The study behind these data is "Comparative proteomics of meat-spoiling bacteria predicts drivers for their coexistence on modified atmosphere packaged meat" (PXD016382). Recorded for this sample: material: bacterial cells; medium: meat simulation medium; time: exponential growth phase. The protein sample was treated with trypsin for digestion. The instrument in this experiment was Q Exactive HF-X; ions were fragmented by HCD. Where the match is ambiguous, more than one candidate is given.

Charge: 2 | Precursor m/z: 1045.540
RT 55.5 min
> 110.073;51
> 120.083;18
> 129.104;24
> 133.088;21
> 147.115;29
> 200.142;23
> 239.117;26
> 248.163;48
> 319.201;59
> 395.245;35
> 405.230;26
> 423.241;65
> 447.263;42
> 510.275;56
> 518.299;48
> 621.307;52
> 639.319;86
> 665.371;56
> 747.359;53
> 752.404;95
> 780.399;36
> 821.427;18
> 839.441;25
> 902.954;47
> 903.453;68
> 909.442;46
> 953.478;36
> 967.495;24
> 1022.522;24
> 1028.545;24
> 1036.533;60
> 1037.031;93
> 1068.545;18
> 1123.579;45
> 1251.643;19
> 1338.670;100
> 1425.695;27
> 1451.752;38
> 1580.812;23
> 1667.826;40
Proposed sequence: ALTHSEISQTIEDFAQATK, probability 99%
Modifications: none
Formula: C90H144N24O33
Theoretical neutral mass: 2089.0328 Da
Explained intensity: 93%
Bond coverage: 17 of 18
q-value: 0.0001
Protein: NADH-dependent flavin oxidoreductase (C122C_0275, A0A9Q3SXV0)
Protein positions: 140-158
Order not fixed by the main ion series: A1-L2
Fragment annotation:
ion	m/z
Imm-H	110.073
Imm-F	120.083
y1-H2O	129.104
y1	147.115
int(TH)	239.117
y2	248.163
y3	319.201
a4	395.245
b4-H2O	405.230
b4	423.241
y4	447.263
b5	510.275
y5	518.299
b6-H2O	621.307
b6	639.319
y6	665.371
b7	752.404
y7	780.399
b8-H2O	821.427
b8	839.441
y16^2+	902.954
y16^2+ isotope	903.453
y8	909.442
y17^2+	953.478
b9	967.495
y9	1022.522
precursor-H2O^2+	1036.533
precursor-NH3^2+	1037.031
b10	1068.545
y10	1123.579
y11	1251.643
y12	1338.670
b13	1425.695
y13	1451.752
y14	1580.812
y15	1667.826